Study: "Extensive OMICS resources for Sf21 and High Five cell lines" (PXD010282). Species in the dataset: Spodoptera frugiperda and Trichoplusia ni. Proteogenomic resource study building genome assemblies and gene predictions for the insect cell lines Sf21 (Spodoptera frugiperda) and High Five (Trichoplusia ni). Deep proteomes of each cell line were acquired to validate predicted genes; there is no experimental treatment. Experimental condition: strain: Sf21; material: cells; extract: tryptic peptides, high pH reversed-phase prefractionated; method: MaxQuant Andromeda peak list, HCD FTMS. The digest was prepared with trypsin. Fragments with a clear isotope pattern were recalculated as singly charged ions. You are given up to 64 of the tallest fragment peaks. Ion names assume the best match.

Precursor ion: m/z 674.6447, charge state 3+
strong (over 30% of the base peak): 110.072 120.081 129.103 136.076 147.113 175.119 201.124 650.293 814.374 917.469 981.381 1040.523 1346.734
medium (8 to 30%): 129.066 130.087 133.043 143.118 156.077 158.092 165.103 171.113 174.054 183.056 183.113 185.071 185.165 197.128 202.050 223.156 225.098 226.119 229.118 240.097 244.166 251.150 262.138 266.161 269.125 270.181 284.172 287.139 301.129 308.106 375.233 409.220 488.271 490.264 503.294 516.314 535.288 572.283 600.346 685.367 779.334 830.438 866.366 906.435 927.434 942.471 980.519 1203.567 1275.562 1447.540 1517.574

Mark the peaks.
imm H 110.072 | imm C(cam) 133.043 | imm Y 136.076 | y1-NH3 158.092 | y1 175.119 | a3 244.166 | y3 375.233 | b4 409.220 | y4 490.264 | b5 572.283 | y5 650.293 | b6 685.367 | y6 779.334 | y7 866.366 | b8 942.471

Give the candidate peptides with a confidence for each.
SALHYLEQVDSEC[+57.0215]DTVR, probability 0.98

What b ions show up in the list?
b4, b5, b6 and b8.

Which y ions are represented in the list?
y1, y3, y4, y5, y6 and y7.

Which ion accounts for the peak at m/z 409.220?
m/z 409.220 is due to b4, that is, the first 4 residues (SALH), charge 1+.

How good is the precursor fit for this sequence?
Taking 674.6459 as the calculated m/z, the error equals -1.9 ppm.